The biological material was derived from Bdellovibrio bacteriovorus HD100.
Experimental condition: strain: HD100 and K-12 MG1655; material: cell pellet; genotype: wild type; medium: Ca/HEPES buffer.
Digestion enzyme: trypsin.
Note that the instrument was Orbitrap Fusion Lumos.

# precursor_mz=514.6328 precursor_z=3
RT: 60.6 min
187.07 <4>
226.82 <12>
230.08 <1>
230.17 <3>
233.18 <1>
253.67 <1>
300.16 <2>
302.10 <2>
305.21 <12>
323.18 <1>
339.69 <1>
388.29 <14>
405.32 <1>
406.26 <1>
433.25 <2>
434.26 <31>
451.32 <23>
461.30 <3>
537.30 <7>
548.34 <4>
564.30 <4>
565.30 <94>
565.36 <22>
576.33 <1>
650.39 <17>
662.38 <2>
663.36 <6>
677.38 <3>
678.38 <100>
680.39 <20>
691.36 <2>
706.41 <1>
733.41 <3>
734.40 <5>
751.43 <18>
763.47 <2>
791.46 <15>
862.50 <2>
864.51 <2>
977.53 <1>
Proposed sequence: (+304.21)-EMIIADNK(+304.21)
Probability correct: 99%
Not ruled out: -
Chemical formula: C55[13C]14H118N12[15N]4O20S
Calculated mass: 1540.8780 Da
Error: -0.9 ppm
Matched intensity: 88%
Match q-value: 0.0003
Protein: Pyruvate, phosphate dikinase (ppdK, Q6MNT6)
Measured neutral mass: 1540.877 Da
Assigned peaks: 451.32 y1, 565.36 y2, 680.39 y3, 751.43 y4, 864.51 y5, 434.26 b1, 565.30 b2, 678.38 b3, 791.46 b4, 862.50 b5, 977.53 b6, 548.34 y2-NH3, 662.38 y3-H2O, 663.36 y3-NH3, 733.41 y4-H2O, 734.40 y4-NH3, 406.26 a1, 537.30 a2, 650.39 a3, 763.47 a4, 187.07 internal AD, 230.08 internal DN, 300.16 internal IAD, 305.21 cleaved tag